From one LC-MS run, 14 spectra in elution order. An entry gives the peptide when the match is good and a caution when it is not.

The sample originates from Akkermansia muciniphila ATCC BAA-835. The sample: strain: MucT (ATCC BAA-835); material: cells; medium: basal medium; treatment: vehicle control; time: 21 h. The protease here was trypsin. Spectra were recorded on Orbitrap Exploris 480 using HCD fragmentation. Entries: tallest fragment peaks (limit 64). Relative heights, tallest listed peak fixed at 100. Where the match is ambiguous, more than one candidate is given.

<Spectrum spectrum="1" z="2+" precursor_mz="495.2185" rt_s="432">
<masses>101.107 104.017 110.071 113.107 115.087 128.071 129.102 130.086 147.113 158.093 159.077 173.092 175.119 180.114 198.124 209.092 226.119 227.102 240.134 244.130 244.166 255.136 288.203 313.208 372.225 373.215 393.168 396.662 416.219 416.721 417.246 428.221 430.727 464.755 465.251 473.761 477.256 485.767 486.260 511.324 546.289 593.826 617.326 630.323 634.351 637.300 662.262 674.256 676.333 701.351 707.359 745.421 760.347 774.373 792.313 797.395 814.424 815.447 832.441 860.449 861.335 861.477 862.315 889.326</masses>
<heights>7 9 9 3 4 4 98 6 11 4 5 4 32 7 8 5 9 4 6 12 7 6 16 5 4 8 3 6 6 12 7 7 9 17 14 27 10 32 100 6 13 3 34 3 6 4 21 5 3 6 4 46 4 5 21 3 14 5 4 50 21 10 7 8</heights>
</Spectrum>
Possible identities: unknown
Observed mass: 988.422 Da

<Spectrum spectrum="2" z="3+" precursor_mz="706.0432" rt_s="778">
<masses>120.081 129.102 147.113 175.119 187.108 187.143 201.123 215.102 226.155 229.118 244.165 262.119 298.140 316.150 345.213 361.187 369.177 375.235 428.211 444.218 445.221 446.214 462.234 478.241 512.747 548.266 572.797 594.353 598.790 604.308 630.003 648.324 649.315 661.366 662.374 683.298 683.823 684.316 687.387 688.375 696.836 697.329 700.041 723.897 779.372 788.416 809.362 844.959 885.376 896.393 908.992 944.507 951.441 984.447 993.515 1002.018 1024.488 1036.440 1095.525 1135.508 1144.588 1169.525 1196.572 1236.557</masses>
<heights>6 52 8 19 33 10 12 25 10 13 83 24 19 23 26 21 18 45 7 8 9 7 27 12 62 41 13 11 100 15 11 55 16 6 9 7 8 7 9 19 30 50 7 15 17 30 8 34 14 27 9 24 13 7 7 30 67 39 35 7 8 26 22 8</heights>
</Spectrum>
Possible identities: unidentified
Observed mass: 2115.108 Da

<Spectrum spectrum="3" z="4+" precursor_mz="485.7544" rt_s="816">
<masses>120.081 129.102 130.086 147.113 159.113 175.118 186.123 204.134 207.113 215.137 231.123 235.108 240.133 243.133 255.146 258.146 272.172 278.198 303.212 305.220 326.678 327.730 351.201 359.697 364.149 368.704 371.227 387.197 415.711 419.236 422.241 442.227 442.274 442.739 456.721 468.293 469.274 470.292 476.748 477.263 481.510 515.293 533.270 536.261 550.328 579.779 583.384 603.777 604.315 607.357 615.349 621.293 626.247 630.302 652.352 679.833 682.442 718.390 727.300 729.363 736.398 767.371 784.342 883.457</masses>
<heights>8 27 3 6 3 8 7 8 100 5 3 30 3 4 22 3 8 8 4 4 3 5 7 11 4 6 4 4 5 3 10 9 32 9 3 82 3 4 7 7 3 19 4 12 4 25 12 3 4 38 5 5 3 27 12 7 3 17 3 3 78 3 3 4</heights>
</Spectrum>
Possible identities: none found
Observed mass: 1938.988 Da

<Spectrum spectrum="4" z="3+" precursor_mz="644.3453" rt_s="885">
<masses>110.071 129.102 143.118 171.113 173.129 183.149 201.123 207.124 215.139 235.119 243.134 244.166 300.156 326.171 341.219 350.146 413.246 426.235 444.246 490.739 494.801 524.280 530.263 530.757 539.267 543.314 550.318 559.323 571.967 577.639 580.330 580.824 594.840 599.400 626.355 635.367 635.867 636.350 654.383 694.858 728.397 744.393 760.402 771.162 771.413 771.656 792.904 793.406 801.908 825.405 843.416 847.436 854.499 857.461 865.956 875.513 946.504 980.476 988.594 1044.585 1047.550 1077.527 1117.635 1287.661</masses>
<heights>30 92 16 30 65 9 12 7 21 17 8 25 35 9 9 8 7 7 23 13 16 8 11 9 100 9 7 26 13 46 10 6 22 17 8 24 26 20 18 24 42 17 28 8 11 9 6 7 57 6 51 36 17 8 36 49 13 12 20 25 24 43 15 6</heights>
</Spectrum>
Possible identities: unidentified
Observed mass: 1930.014 Da
Seems to contain ions of: VAELFEARKPK (2+), giving 171.113 (b2) | 244.166 (y2) | 300.156 (b3) | 599.400 (y5) | 875.513 (y7) | 988.594 (y8) | 1044.585 (b9) | 1117.635 (y9)

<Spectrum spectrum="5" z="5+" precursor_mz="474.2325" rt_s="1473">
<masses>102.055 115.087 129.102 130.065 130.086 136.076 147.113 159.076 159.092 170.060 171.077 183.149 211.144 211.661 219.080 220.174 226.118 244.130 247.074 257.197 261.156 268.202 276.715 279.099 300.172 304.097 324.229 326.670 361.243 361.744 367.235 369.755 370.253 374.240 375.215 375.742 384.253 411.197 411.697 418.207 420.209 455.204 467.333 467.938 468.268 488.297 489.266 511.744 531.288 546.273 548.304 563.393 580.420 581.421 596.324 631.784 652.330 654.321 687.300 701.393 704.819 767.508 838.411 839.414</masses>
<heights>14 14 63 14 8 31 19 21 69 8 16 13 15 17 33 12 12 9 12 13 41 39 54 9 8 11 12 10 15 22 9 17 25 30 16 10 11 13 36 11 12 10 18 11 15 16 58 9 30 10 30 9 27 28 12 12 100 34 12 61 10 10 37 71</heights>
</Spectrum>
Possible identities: unknown
Observed mass: 2366.126 Da
Seems to contain ions of: KKPILWYDINK (3+), giving 147.113 (y1) | 257.197 (b2) | 261.156 (y2) | 374.240 (y3) | 467.333 (b4) | 489.266 (y4) | 580.420 (b5) | 652.330 (y5) | 838.411 (y6)

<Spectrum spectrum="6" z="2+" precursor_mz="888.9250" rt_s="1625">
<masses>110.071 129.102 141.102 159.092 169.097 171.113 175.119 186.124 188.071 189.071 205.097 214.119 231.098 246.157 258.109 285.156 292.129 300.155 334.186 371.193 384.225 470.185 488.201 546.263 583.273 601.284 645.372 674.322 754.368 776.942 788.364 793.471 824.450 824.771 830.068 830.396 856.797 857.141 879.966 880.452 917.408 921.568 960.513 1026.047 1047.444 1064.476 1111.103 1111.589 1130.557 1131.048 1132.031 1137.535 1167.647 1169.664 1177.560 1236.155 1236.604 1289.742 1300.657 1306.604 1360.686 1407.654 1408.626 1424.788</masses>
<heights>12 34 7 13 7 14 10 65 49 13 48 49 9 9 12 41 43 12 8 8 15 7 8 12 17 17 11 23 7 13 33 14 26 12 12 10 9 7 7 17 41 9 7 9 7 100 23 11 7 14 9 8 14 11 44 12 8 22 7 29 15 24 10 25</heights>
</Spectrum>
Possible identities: no confident match
Observed mass: 1775.835 Da

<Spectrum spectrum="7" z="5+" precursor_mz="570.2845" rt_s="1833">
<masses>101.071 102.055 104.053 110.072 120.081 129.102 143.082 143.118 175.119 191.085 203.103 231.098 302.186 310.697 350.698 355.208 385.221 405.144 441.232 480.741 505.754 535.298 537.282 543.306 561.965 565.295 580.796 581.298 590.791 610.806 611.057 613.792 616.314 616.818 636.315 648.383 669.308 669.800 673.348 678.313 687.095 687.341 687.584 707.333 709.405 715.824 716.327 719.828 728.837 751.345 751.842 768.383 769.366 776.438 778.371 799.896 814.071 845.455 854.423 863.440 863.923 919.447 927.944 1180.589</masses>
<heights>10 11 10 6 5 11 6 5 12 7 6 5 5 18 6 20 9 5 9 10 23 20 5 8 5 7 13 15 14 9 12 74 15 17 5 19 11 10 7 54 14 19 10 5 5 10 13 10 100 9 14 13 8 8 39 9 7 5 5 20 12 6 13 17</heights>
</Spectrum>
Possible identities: unassigned
Observed mass: 2846.386 Da

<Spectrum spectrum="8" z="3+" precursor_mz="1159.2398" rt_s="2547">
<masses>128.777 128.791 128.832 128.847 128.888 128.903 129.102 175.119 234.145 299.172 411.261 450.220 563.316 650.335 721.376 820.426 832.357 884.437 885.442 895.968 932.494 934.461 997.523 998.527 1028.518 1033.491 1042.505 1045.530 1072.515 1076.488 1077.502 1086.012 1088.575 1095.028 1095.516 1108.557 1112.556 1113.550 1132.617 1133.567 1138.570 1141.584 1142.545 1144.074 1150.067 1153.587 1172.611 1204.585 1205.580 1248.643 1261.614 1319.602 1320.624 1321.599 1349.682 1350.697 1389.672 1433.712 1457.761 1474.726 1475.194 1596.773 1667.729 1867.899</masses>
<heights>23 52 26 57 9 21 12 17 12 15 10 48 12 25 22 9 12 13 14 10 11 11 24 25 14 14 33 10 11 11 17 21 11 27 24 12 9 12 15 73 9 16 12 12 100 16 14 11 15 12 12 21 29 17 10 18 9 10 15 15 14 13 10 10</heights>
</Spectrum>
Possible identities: not identified
Observed mass: 3474.698 Da
Seems to contain ions of: SSSPAMRDMLKDLYASISESK (2+), giving 234.145 (y2) | 450.220 (y4) | 650.335 (y6) | 721.376 (y7) | 832.357 (b8) | 884.437 (y8) | 997.523 (y9) | 1076.488 (b10) | 1204.585 (b11) | 1319.602 (b12)

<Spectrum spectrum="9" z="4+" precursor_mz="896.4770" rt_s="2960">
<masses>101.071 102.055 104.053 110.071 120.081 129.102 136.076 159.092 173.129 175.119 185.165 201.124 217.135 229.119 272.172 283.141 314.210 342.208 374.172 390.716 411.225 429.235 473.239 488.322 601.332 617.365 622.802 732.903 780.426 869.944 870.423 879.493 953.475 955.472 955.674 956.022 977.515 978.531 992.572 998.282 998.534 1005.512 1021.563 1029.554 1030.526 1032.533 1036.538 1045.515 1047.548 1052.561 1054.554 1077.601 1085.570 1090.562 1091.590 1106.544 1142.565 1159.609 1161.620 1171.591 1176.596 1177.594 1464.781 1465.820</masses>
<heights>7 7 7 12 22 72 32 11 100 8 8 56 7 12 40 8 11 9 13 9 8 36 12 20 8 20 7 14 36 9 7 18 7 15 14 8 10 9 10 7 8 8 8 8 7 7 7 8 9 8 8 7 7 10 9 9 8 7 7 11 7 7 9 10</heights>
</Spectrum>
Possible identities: unidentified
Observed mass: 3581.879 Da

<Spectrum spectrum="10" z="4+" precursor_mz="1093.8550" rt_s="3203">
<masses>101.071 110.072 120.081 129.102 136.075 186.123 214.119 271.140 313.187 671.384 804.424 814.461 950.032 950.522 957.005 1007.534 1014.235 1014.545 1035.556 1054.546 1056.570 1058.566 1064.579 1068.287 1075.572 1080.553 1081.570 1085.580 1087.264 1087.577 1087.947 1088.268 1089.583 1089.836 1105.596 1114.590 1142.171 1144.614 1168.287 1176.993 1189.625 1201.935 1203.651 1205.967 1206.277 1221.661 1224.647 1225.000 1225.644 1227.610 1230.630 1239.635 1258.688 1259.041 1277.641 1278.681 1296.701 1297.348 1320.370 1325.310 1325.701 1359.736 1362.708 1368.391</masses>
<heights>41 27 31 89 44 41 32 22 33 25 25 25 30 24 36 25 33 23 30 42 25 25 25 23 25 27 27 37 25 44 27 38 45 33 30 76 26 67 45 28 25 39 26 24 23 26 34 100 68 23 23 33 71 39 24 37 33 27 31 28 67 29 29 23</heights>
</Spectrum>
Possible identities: none found
Observed mass: 4371.391 Da

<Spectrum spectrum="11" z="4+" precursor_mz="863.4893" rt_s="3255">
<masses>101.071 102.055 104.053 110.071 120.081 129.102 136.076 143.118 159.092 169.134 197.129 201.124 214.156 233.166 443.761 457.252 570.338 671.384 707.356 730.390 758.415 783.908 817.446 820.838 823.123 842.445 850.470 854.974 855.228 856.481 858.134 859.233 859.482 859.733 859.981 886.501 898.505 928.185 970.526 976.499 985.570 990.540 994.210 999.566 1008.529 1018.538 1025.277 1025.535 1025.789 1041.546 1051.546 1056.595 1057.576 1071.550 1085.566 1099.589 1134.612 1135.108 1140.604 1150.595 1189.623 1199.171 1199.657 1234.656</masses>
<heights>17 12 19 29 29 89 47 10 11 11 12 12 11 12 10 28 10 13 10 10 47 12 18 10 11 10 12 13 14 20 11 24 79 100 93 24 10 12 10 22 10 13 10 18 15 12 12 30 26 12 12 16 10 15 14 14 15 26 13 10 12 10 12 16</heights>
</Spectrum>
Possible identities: no confident match
Observed mass: 3449.928 Da

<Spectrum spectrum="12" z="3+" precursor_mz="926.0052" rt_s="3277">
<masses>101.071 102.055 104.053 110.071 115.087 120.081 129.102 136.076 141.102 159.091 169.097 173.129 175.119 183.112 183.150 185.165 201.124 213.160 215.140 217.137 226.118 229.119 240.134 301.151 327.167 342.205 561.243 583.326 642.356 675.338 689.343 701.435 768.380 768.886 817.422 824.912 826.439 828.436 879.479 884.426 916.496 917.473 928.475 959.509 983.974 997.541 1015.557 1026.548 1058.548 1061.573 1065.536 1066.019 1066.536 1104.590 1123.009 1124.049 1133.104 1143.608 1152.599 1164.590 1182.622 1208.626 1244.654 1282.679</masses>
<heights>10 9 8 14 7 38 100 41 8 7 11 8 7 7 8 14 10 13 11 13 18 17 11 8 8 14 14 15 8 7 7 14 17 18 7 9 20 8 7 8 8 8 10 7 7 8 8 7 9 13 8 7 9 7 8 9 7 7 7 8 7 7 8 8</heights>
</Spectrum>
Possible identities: no peptide assigned
Observed mass: 2774.994 Da

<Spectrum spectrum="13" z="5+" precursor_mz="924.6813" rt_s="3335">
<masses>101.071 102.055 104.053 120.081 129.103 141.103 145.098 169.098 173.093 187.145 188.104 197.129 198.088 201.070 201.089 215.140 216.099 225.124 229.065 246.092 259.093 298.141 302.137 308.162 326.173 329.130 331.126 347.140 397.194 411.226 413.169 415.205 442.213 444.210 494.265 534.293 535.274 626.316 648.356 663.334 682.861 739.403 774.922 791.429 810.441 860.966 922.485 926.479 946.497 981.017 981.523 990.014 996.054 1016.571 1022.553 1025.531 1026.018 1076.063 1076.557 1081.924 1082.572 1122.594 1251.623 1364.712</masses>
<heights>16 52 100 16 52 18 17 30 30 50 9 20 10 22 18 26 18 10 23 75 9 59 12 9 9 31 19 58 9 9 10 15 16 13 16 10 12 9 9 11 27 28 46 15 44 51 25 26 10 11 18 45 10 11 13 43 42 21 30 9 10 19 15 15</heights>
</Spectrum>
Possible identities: none found
Observed mass: 4618.370 Da

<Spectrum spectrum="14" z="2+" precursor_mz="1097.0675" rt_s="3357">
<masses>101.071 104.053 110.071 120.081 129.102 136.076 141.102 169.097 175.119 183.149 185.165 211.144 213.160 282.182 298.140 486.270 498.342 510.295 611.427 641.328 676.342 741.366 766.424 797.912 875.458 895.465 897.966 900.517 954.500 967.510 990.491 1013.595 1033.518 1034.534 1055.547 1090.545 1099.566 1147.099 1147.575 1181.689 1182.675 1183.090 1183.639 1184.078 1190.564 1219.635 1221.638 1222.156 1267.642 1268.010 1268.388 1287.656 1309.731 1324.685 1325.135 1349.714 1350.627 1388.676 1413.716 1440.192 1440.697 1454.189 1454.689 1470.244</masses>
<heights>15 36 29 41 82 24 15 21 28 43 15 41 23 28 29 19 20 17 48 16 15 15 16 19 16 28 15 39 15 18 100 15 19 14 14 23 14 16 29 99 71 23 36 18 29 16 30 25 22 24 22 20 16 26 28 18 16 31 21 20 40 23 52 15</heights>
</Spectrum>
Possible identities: no confident match
Observed mass: 2192.120 Da